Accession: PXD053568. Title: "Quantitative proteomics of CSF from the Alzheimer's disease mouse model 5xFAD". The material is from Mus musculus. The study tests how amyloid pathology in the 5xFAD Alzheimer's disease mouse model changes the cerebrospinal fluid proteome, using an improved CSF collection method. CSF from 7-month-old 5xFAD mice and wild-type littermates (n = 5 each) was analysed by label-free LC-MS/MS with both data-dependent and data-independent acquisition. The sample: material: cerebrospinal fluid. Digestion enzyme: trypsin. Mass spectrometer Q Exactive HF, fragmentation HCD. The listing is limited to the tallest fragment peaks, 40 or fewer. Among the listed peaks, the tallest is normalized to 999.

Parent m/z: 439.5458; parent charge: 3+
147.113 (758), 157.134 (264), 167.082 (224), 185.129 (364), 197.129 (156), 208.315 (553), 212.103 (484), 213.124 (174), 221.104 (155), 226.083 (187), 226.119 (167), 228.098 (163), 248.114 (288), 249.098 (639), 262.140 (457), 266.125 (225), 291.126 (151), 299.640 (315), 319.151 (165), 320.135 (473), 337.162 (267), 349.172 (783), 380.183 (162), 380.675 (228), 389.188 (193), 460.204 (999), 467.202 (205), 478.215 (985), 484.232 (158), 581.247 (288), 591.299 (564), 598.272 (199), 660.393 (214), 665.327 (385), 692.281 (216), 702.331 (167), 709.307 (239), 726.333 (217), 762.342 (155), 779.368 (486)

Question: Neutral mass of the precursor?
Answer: 1315.616 Da, calculated as (m/z − 1.00728) × 3.

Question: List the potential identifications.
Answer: QHAFNQLESDK
Est. probability: 99%

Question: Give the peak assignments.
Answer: {"147.113": "y1", "262.140": "y2", "349.172": "y3", "478.215": "y4", "591.299": "y5", "266.125": "b2", "337.162": "b3", "484.232": "b4", "598.272": "b5", "299.640": "b5++", "726.333": "b6", "460.204": "y4-H2O", "702.331": "y6-NH3", "248.114": "b2-H2O", "249.098": "b2-NH3", "319.151": "b3-H2O", "320.135": "b3-NH3", "467.202": "b4-NH3", "581.247": "b5-NH3", "291.126": "b5-NH3++", "709.307": "b6-NH3"}

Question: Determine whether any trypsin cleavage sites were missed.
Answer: Zero missed sites.

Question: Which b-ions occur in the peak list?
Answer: b2, b3, b4, b5 and b6.